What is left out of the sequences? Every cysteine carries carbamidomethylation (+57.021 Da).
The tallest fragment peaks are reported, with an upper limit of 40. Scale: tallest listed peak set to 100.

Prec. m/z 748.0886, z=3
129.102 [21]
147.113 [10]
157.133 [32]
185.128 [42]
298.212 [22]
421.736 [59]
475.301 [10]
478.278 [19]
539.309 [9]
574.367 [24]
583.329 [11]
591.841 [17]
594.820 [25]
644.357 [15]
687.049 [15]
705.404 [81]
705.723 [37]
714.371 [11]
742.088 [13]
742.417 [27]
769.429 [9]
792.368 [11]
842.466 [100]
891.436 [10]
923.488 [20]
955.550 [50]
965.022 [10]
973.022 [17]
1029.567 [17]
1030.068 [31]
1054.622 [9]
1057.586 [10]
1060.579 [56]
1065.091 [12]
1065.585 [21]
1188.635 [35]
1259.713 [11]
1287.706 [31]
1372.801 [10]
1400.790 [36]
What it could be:
1. LALVTRQYDQVLHMVRTAK - 99%
Elemental formula: C99H168N30O27S
Theoretical neutral mass: 2241.2416 Da
Error: +1.1 ppm
Source protein: Coatomer subunit alpha (LOC113495443, A0A7E5VNQ1)
Order not fixed by the main ion series: T5-D9, R16-A18
Assignments: {"y1-18": 129.102, "y1": 147.113, "a2": 157.133, "b2": 185.128, "b3": 298.212, "y7^2": 421.736, "y4": 475.301, "y8^2": 478.278, "y5": 574.367, "y10-17^2": 583.329, "y10^2": 591.841, "b10^2": 594.820, "b11^2": 644.357, "y6": 705.404, "prec-18^3": 742.088, "prec-17^3": 742.417, "b13^2": 769.429, "y7": 842.466, "y15^2": 923.488, "y8": 955.550, "y16^2": 973.022, "y17^2": 1029.567, "y17^2 isotope": 1030.068, "y9": 1054.622, "b9": 1060.579, "y18^2": 1065.091, "y18^2 isotope": 1065.585, "b10": 1188.635, "a11": 1259.713, "b11": 1287.706, "a12": 1372.801, "b12": 1400.790}

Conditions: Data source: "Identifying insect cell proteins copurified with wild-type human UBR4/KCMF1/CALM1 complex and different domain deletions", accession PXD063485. Species: Trichoplusia ni. Human UBR4/KCMF1/CALM1 E4 ubiquitin ligase complexes (wild type and deletions of the KCMF1 ZZ-DZB domain, the UBR4 BS2 domain or the UBR4 UBL domain) were purified from insect cells. LC-MS identified insect proteins that copurify with the complexes, looking for proteins lost on domain deletion. Digests with three proteases were used to map the native N-termini of the copurified proteins. Each run is a combined search result covering several complex variants. The sample: strain: High Five cells; material: purified recombinant human UBR4/KCMF1/CALM1 complex with copurified insect proteins; extract: HisTrap affinity and size-exclusion purification. Digestion of the proteins employed trypsin. Spectra were recorded on Orbitrap Exploris 480 using HCD fragmentation.